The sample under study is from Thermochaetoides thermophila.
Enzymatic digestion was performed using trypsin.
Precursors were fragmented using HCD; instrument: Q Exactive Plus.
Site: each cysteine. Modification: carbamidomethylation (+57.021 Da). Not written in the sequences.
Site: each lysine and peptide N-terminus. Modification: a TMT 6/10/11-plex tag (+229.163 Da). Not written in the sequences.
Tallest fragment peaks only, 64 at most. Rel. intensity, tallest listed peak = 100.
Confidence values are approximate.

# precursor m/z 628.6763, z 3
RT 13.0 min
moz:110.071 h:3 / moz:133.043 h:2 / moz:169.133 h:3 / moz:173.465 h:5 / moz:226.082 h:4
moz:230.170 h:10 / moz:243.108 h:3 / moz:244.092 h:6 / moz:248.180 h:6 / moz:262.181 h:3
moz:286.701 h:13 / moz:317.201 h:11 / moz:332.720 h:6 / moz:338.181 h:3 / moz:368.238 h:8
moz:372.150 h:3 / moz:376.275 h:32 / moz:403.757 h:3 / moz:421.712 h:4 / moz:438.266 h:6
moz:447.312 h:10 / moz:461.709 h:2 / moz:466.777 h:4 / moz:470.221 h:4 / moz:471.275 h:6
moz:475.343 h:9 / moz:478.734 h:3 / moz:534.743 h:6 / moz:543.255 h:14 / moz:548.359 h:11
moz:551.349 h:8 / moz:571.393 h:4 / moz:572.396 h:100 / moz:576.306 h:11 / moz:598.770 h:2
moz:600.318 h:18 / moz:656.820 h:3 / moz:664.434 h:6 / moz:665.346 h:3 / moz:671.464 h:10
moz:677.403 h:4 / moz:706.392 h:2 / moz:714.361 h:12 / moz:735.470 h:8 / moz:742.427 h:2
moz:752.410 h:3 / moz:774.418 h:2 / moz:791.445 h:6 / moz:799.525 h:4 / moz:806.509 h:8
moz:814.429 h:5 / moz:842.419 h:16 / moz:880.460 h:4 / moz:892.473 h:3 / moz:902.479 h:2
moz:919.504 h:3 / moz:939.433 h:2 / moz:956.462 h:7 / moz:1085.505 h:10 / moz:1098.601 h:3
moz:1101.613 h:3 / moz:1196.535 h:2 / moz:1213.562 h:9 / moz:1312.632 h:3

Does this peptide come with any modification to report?
No, none to report.

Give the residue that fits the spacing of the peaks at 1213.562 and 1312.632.
The gap amounts to 99.070; the matching residue is valine (V) at residue mass 99.068.

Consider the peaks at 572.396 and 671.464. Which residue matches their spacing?
Difference 99.068, in line with valine (V) (residue mass 99.068).

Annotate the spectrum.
{"376.28": "y1", "475.34": "y2", "572.40": "y3", "286.70": "y3 2+", "671.46": "y4", "799.53": "y5", "317.20": "b1", "471.28": "b3", "600.32": "b4", "714.36": "b5", "842.42": "b6", "956.46": "b7", "1085.51": "b8", "1213.56": "b9", "1312.63": "b10", "939.43": "b7-NH3", "1196.54": "b9-NH3", "814.43": "a6", "226.08": "EN-H2O internal", "243.11": "NQ internal", "244.09": "EN internal", "372.15": "ENQ internal", "230.17": "tag ion"}

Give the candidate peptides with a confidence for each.
SPGENQNEQVPVK
Posterior probability: 0.99

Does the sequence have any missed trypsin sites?
None.